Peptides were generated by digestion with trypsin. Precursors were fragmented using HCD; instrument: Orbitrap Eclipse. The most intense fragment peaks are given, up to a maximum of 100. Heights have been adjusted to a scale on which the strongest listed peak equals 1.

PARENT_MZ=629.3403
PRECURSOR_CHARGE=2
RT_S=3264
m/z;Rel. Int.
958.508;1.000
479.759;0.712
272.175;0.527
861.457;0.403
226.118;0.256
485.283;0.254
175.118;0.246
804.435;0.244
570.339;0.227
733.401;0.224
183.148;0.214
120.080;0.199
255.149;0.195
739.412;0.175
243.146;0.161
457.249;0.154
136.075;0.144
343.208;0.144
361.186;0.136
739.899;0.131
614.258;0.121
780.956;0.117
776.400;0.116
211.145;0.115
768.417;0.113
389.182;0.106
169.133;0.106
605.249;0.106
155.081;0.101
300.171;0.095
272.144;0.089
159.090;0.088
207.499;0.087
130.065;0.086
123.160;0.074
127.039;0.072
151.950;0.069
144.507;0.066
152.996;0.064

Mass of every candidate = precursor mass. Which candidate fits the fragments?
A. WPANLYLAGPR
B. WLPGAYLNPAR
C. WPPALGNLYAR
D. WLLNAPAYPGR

B
Number of matched b and y ions: 2 for A, 10 for B, 1 for C and 4 for D.

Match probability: 99%
Peak labels: 136.075 [imm Y]; 155.081 [int(PG)]; 159.090 [imm W]; 175.118 [y1]; 183.148 [int(LP-CO)]; 211.145 [int(LP)]; 226.118 [int(PGA)]; 272.175 [a2]; 300.171 [b2]; 343.208 [y3]; 389.182 [int(PGAY)]; 457.249 [y4]; 479.759 [y9(2+)]; 570.339 [y5]; 733.401 [y6]; 804.435 [y7]; 861.457 [y8]; 958.508 [y9]